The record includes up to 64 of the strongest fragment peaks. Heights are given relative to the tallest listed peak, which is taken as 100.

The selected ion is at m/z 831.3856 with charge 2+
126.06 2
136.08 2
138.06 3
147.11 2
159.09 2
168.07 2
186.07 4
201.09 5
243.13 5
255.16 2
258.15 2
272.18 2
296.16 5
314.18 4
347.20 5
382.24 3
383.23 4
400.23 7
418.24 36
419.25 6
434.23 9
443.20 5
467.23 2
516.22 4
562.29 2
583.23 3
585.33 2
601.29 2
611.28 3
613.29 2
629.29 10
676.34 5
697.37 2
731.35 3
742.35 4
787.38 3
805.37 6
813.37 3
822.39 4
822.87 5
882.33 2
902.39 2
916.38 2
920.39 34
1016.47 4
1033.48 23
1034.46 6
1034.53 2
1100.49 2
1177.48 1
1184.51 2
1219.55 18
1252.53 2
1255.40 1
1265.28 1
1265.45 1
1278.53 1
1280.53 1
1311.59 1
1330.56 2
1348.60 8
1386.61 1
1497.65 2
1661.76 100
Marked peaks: {"147.11": "y1", "347.20": "y3", "434.23": "y4", "562.29": "y5", "676.34": "y6", "805.37": "y7", "920.39": "y8", "1033.48": "y9", "1219.55": "y10", "1348.60": "y11", "731.35": "y12++", "314.18": "b3", "629.29": "b5", "1100.49": "b9", "1386.61": "b12", "258.15": "y2-H2O", "902.39": "y8-H2O", "1016.47": "y9-NH3", "296.16": "b3-H2O", "611.28": "b5-H2O", "1497.65": "b13-H2O", "822.39": "precursor-H2O++", "822.87": "precursor-NH3++", "1661.76": "precursor", "243.13": "int LE", "159.09": "imm(W)"}
Peptide call: EALEWLDENQSAEK
Confidence in the match: 0.99
Other candidates: n/a
Theoretical neutral mass: 1660.7580 Da
Mass error: -0.8 ppm
Bond coverage: 12 of 13

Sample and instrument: Sample conditions: organism: Physcomitrella patens. Peptides were produced with trypsin as the protease. Acquisition instrument: TripleTOF 5600.